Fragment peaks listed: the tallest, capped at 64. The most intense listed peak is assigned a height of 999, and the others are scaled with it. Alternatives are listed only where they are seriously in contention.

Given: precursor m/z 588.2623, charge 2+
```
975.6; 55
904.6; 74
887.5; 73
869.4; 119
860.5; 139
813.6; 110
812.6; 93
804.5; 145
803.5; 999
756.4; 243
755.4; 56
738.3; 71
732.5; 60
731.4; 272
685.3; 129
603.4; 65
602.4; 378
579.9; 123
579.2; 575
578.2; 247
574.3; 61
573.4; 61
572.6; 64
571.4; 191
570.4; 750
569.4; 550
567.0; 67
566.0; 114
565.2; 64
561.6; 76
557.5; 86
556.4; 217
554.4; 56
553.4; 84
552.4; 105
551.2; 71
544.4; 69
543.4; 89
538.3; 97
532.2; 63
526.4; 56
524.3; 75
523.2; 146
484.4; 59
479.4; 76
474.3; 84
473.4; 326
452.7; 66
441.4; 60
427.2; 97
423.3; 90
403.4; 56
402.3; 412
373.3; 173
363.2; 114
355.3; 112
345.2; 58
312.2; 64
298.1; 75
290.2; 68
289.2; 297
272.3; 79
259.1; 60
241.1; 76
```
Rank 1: EGEEEQ(deam)AINR (prob. 98%)
Mass error: -0.1 ppm
Intensity explained: 36%
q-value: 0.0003
Source protein: HEAT repeat-containing protein 1 (HEATR1, Q9H583)
Protein positions: 1658-1667
Peak identities:
- 289.2: y2
- 402.3: y3
- 473.4: y4
- 602.4: y5
- 731.4: y6
- 860.5: y7
- 574.3: b5
- 887.5: b8
- 272.3: y2-17
- 298.1: b3-18
- 427.2: b4-18
- 685.3: b6-18
- 756.4: b7-18
- 869.4: b8-18
- 579.2: parent-18^2+
- 403.4: y3 iso1
- 474.3: y4 iso1
- 603.4: y5 iso1
- 732.5: y6 iso1

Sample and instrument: Species of origin: Homo sapiens. Conditions of this sample: strain: HEK293T; material: cells; treatment: bait: MALAT1-targeting guide RNA; method: CARPID proximity labelling, LC-MS/MS. The proteins underwent trypsin digestion. Fragments were measured at unit resolution, so match them within 0.5 m/z.